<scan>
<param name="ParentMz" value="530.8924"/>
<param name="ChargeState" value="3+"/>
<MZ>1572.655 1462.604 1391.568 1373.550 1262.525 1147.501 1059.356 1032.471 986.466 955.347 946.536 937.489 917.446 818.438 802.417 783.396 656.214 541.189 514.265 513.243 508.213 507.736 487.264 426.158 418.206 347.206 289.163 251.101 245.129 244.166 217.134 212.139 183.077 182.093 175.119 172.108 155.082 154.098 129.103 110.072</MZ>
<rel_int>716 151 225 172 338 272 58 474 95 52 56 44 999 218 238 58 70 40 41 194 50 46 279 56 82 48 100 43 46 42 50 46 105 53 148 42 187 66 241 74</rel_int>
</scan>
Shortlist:
#1 QAEDDN(deam)DREVEGGR | 0.99
Mods: deamidation on N6
Molecular formula: C60H95N21O30
Theoretical neutral mass: 1589.6554 Da
Error: -0.0 ppm
Intensity explained: 58%
Cleavages seen: 10 of 13
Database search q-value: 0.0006
Observed mass: 1589.655 Da
Marked peaks:
- 917.446: y8+
- 1032.471: y9+
- 1262.525: y11+
- 1147.501: y10+
- 802.417: y7+
- 1391.568: y12+
- 1373.550: y12-H2O+
- 1462.604: y13+
- 175.119: y1+
- 183.077: b2-NH3+
- 289.163: y3+
- 418.206: y4+
- 656.214: b6-H2O+
- 426.158: b4-H2O+
- 182.093: b2-H2O+
- 507.736: y9-H2O++
- 172.108: a2+
- 514.265: int REVE
- 541.189: b5-H2O+

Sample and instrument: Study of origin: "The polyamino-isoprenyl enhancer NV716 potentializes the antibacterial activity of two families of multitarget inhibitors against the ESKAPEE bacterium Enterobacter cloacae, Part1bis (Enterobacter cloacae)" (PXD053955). Derived from Enterobacter cloacae. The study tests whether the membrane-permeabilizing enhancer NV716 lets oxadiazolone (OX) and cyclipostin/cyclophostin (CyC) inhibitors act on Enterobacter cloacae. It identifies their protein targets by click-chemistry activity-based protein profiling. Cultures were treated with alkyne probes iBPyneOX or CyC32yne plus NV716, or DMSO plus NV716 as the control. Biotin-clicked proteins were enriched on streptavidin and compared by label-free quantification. Sample details: strain: ATCC 23355; material: cell lysate; extract: streptavidin enrichment of click-labelled proteins. The protein sample was treated with trypsin for digestion. Mass spectrometer used: Q Exactive Plus. Multiply charged fragments may be listed at their singly charged m/z, since the data were charge-deconvoluted.